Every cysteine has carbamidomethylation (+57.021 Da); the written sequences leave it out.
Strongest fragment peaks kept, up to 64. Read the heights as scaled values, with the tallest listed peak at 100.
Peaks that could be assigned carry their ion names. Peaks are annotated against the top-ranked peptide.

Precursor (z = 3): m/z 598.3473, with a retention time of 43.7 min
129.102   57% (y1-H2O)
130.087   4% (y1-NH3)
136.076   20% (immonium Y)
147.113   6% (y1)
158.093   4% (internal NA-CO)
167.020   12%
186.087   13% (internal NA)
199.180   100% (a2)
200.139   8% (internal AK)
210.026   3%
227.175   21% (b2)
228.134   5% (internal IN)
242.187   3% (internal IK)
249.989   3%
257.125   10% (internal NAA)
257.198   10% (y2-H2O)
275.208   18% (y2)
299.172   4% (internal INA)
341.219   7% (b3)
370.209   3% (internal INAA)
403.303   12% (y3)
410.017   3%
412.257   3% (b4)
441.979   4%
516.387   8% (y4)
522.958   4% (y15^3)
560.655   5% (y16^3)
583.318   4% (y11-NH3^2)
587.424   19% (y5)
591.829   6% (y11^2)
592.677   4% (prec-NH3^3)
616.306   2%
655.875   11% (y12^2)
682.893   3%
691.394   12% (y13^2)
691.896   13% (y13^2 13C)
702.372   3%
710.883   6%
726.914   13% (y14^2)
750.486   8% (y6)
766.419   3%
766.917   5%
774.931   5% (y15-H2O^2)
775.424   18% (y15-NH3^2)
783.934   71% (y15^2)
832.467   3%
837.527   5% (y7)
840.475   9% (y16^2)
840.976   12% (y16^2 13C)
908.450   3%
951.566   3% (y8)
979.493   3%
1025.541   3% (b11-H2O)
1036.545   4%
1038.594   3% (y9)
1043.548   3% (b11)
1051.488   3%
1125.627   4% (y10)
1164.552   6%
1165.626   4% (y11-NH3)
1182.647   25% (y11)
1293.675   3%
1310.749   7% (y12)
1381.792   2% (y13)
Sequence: LINAAKGSSNSYAIKKK [confident]
Formula: C79H137N23O24
Monoisotopic mass: 1792.0207 Da
Matched intensity: 89%
Bonds covered: 16 of 16
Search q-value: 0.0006
Neutral mass: 1792.020 Da
Termini: one end was not made by the enzyme
Order not fixed by the main ion series: none

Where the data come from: Taxon: Trichoplusia ni. Sample details: strain: High Five cells; material: purified recombinant human UBR4/KCMF1/CALM1 complex with copurified insect proteins; extract: HisTrap affinity and size-exclusion purification. The sample was digested using Asp-N. The instrument was Orbitrap Exploris 480, and the fragmentation method was HCD.